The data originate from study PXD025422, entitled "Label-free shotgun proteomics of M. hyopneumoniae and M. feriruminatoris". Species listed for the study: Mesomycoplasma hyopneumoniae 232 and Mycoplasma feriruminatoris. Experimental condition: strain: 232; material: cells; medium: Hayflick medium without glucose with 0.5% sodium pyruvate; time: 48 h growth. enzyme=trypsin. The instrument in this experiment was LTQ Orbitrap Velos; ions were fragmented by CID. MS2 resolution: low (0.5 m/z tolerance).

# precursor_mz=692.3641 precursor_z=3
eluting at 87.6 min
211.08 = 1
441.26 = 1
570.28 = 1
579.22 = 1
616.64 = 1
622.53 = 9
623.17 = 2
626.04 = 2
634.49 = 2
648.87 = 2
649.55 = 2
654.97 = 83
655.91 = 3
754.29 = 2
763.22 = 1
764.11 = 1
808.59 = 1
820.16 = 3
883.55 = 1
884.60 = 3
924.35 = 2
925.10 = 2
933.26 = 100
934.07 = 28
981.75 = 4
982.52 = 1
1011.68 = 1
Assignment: LPPELEEQKQEALEFFK
Confidence: 0.99
Precursor mass error: +3.9 ppm
Source protein: Pyruvate dehydrogenase E1 component subunit alpha (pdhA, Q601D7)
Neutral mass: 2074.070 Da
Fragment ions:
622.53: y(15)+++
634.49: y(10)++
654.97: y(16)+++
820.16: y(13)++
884.60: y(14)++
933.26: y(15)++
981.75: y(16)++